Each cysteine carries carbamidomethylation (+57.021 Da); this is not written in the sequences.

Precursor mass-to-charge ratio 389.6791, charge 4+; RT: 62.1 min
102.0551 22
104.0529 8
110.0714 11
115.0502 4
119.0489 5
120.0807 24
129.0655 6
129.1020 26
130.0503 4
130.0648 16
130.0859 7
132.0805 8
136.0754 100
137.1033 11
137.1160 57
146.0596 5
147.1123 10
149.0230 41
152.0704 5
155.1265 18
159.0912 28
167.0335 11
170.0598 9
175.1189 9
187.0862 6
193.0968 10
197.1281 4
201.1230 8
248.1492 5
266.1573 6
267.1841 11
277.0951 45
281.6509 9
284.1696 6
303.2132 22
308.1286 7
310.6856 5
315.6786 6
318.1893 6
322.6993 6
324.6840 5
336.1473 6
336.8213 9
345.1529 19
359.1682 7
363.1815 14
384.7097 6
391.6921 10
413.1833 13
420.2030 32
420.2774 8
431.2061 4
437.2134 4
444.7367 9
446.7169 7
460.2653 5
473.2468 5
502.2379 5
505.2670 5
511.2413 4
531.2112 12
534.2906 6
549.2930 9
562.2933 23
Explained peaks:
y1: 175.1189
y2: 303.2132
y4: 505.2670
y5: 562.2933
y5 2+: 281.6509
y6 2+: 363.1815
y7 2+: 391.6921
y8 2+: 420.2030
b3: 359.1682
b5: 531.2112
Y immonium: 136.0754
W immonium: 159.0912
Ranked matches:
- DSRDGWGGYGSDKR (prob. 0.99)
PTMs: none | Molecular formula: C64H94N22O24 | Theoretical neutral mass: 1554.6811 Da | Mass error: +4.0 ppm | Share of listed intensity explained: 32% | Measured neutral mass: 1554.687 Da

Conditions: The sample was obtained from Homo sapiens. Cleaved with trypsin. Peptides were fragmented with HCD.